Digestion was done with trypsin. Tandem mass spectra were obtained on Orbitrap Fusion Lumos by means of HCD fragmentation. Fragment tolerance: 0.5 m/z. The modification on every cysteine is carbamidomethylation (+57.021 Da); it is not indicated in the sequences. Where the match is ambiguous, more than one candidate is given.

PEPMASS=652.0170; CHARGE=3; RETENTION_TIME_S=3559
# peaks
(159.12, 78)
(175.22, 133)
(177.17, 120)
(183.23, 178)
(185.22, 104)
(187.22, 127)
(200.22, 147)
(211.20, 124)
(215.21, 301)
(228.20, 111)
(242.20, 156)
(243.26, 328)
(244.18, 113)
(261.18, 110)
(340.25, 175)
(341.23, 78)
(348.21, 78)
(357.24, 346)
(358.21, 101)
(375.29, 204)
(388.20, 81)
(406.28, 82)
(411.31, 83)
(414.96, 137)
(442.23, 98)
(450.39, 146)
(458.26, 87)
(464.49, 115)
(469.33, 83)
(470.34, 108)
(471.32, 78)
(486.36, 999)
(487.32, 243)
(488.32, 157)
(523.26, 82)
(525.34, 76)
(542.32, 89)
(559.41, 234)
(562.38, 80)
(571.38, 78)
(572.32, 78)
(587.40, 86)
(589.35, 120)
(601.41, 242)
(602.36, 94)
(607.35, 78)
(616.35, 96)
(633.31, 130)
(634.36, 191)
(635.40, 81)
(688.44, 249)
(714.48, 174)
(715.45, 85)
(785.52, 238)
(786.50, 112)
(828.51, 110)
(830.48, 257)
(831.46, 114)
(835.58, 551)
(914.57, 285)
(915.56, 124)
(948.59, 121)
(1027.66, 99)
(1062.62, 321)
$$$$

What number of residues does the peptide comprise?
17 amino acid residues.

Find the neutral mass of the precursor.
M = (m/z − 1.00728) × 3 = 1953.029 Da.

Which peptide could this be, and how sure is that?
IQMKDDVPLEALDPLTR (almost certain)

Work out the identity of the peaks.
175.22 (y1) | 242.20 (b2) | 464.49 (b8++) | 469.33 (y4-NH3) | 486.36 (y4) | 487.32 (y4 M+1) | 601.41 (y5) | 602.36 (y5 M+1) | 616.35 (b5) | 714.48 (y6) | 715.45 (y6 M+1) | 785.52 (y7) | 786.50 (y7 M+1) | 830.48 (b7) | 831.46 (b7 M+1) | 914.57 (y8) | 915.56 (y8 M+1) | 1027.66 (y9)

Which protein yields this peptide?
Mitochondrial RNA binding complex 1 subunit (Tb04.1D20.380, Q57Y19), residues 698 to 714; the same sequence is also encoded elsewhere (other genes: 1).

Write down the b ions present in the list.
b2, b5, b7 and b8.

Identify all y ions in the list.
y1, y4, y5, y6, y7, y8 and y9.